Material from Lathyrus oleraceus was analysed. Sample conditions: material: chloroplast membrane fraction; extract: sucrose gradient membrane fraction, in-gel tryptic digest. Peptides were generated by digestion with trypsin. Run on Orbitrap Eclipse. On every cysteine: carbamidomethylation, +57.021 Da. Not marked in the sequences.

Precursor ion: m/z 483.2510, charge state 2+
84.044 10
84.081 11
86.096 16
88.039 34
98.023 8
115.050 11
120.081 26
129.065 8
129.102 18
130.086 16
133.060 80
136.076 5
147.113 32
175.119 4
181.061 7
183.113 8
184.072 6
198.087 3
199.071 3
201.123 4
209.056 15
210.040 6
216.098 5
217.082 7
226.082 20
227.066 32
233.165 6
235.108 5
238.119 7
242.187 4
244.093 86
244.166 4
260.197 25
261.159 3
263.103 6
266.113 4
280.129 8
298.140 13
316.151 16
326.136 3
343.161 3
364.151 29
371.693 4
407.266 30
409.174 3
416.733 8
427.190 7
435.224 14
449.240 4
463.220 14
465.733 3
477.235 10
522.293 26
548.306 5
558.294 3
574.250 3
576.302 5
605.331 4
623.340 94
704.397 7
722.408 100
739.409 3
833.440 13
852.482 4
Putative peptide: DQVTDFLK, 0.99
Elemental formula: C43H68N10O15; Calculated mass: 964.4866 Da; Cleavages seen: 6 of 7; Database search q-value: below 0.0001; Taxon: Pisum sativum; Order not shown by the fragments: D1-Q2
Ions assigned: 722.408 = y6, 623.340 = y5, 244.093 = b2, 88.039 = a1, 227.066 = b2-NH3, 147.113 = y1, 407.266 = y3, 364.151 = internal-TDF, 120.081 = immonium F, 522.293 = y4, 260.197 = y2, 226.082 = b2-H2O, 129.102 = y1-H2O, 130.086 = y1-NH3, 316.151 = internal-VTD, 86.096 = immonium L/I, 463.220 = internal-VTDF, 833.440 = y7-NH3, 298.140 = internal-VTD-H2O, 84.081 = immonium K-NH3, 477.235 = internal-TDFL, 84.044 = immonium Q-NH3, 416.733 = y7-H2O(2+), 183.113 = internal-VT-H2O, 217.082 = internal-TD, 704.397 = y6-H2O, 263.103 = internal-DF, 233.165 = internal-FL-CO, 216.098 = a2, 235.108 = internal-DF-CO, 242.187 = y2-H2O, 605.331 = y5-H2O, 201.123 = internal-VT, 343.161 = b3, 326.136 = b3-NH3, 199.071 = internal-TD-H2O, 261.159 = internal-FL